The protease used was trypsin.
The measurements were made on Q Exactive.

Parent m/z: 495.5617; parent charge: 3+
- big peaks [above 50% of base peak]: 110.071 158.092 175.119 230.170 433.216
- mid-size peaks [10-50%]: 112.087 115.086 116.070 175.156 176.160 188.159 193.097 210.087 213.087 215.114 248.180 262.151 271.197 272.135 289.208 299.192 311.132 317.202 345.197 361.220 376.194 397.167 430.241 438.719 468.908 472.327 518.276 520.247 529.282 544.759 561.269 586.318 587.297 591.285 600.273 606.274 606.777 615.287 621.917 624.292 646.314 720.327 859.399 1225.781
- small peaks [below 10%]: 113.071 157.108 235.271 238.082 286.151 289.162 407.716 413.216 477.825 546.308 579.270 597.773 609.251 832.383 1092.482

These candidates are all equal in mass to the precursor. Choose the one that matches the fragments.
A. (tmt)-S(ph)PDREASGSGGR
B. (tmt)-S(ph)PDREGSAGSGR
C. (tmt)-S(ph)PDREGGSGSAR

Which one? A, (tmt)-S(ph)PDREASGSGGR. How many b and y ions match? 11 for A, 8 for B and 7 for C.

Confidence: very strong, 99%
Fragment assignments:
immonium R-NH3	112.087
y1-H2O	157.108
y1-NH3	158.092
y1	175.119
y2-NH3	215.114
cleaved tag	230.170
y3-NH3	272.135
y3	289.162
y4	376.194
b1	397.167
y5	433.216
y9++	438.719
y6	520.247
y11++	544.759
y7	591.285
b3	609.251
y8	720.327
y9-NH3	859.399